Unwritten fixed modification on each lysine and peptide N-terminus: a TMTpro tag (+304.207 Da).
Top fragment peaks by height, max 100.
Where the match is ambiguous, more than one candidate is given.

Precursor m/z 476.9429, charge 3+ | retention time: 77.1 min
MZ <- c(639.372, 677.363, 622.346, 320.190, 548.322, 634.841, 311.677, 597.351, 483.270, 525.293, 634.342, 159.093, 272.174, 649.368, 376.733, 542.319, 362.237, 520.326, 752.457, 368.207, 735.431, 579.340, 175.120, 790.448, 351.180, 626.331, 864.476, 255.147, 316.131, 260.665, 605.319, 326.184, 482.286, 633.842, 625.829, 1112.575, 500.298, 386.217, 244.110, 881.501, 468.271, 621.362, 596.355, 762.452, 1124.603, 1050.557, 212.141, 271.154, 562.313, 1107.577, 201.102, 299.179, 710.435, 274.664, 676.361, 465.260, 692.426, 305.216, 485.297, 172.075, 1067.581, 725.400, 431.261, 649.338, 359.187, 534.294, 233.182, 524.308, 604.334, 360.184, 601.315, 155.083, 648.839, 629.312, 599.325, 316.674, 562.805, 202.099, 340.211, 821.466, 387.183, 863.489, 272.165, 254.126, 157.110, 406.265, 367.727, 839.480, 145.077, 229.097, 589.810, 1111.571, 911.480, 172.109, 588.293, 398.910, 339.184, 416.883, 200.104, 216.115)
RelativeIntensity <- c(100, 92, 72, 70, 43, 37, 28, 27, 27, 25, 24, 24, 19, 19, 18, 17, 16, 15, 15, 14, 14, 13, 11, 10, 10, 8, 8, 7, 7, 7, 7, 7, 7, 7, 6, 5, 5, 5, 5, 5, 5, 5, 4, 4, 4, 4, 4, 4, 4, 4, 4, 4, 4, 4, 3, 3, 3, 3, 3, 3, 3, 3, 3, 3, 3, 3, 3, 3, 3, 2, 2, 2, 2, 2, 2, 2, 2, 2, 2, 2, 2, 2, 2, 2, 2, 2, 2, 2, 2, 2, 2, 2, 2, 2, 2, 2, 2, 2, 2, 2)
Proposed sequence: GWELPGGRPR [high]
Chemical formula: C58[13C]7H102N18[15N]2O16
Bonds covered: 8 of 9
Protein match: Apical junction component 1 homolog (Ajm1, A2AJA9)
Taxon: Mus musculus
Stretches of unproven order: G7-R8
Fragment assignments: y1 (175.120); y2 (272.174); y4 (485.297); y5 (542.319); y6 (639.372); y6^2 (320.190); y7 (752.457); y7^2 (376.733); y8 (881.501); y9 (1067.581); y9^2 (534.294); b1 (362.237); b2 (548.322); b3 (677.363); b4 (790.448); y1-H2O (157.110); y2-NH3 (255.147); y4-NH3 (468.271); y5-NH3 (525.293); y6-NH3 (622.346); y6-NH3^2 (311.677); y7-NH3 (735.431); y8-H2O (863.489); y8-NH3 (864.476); y9-NH3 (1050.557); a2 (520.326); a3 (649.368); a4 (762.452); internal PG (155.083); internal GGR (271.154); internal WE (316.131); internal PGGR (368.207); internal PGGRP (465.260); imm. W (159.093); whole tag (305.216)

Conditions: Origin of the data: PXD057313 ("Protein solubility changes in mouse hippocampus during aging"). Taxon: Mus musculus. Recorded for this sample: run type: fraction series; material: hippocampus; fraction: 1. The enzyme used for digestion was trypsin. Fragment spectra were generated by HCD and measured on Orbitrap Exploris 480.